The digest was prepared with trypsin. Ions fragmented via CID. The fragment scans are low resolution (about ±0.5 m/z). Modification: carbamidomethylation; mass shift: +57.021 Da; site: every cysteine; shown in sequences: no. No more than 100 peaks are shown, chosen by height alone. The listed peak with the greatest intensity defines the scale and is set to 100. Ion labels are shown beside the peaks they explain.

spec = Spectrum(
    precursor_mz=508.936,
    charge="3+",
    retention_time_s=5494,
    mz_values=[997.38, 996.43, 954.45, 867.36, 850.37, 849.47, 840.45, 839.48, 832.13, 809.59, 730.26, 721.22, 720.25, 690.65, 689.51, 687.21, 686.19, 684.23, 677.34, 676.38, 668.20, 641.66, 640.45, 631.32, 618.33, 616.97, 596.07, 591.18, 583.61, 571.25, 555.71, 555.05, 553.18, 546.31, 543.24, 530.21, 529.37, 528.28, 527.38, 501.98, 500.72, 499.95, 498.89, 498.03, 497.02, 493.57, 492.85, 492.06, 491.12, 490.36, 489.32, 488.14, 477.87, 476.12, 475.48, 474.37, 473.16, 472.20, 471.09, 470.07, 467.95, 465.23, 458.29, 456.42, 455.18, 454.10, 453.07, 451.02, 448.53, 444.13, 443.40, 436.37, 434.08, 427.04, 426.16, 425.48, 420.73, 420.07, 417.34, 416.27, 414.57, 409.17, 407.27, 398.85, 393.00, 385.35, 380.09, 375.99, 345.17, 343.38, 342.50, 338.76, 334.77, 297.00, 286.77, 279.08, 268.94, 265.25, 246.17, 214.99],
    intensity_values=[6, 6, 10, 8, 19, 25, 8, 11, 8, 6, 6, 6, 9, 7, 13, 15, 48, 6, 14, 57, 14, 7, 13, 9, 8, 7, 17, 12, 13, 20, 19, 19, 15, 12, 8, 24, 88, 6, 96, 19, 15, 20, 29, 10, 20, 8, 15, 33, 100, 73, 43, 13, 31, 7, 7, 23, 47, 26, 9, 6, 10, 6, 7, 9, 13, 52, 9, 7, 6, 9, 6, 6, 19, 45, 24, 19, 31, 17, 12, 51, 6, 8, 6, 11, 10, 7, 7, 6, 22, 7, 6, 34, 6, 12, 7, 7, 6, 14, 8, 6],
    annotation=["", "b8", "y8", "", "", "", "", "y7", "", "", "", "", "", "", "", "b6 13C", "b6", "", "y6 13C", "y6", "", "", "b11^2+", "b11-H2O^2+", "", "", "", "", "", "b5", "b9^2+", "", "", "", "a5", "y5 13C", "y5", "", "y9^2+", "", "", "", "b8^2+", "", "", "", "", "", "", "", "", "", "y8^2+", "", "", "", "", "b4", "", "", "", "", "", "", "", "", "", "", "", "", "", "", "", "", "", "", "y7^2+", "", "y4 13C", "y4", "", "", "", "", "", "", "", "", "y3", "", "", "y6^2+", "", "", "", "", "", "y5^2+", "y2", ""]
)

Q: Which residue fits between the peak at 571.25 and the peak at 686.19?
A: Here the gap is 114.94, a match for aspartate (D) with its residue mass of 115.03.

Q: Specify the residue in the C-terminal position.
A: K, that is, lysine.

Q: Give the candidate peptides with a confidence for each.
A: ENDIVDYFIAVVK, 99%

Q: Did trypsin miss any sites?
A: No site was missed.

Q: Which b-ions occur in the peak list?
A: b4, b5, b6, b8, b9 and b11.

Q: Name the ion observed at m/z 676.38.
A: For m/z 676.38, the assignment is y6: the last 6 residues (FIAVVK), charge 1+.